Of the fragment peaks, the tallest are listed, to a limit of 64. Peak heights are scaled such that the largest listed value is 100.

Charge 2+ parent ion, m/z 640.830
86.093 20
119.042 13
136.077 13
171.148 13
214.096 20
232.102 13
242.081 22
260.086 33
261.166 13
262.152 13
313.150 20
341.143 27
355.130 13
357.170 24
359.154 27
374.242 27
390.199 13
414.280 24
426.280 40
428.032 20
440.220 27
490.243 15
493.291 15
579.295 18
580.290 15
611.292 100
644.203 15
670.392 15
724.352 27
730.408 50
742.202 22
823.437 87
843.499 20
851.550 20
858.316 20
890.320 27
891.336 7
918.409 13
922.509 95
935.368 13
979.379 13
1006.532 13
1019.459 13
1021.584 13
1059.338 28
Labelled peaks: 724.352 is y6; 823.437 is y7; 922.509 is y8; 1021.584 is y9; 260.086 is b3; 359.154 is b4; 242.081 is b3-H2O; 341.143 is b4-H2O; 440.220 is b5-H2O; 136.077 is imm(Y)
Interpretation: DGSVVVLGYTDR [0.90]
Mods: none
Calculated monoisotopic mass: 1279.6408 Da
Share of listed intensity explained: 33%
Species: Escherichia coli
Precursor neutral mass: 1279.645 Da

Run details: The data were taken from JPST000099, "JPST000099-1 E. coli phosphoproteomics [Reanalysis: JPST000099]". The sample was taken from Escherichia coli. Sample conditions: extract: phosphopeptide enrichment. The proteins were cleaved with trypsin. Measured on TripleTOF 5600.